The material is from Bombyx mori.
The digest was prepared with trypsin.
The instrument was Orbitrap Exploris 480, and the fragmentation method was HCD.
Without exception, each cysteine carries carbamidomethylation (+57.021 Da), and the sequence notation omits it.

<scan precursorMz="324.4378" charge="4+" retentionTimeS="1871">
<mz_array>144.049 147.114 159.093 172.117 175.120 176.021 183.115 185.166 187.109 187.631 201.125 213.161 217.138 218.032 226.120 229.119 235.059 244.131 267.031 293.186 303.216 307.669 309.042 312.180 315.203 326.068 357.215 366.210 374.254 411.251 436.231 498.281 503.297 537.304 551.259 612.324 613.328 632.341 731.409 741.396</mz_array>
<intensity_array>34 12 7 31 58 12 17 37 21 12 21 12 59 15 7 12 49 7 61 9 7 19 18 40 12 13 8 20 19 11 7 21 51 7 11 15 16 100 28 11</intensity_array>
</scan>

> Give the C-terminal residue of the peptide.
Arginine, symbol R.

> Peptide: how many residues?
It has 11 residues.

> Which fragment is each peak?
175.120: y1 +R
312.180: y2 +H
411.251: y3 +V
498.281: y4 +S
612.324: y5 +N
357.215: b3 +IKD

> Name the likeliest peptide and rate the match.
IKDVQVNSVHR
Confidence: near certain, 99%

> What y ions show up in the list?
y1, y2, y3, y4 and y5.

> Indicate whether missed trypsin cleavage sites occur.
The chain stayed uncut after K2, which makes 1.

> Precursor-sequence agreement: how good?
Theory gives m/z 324.4361; the error is then +5.2 ppm.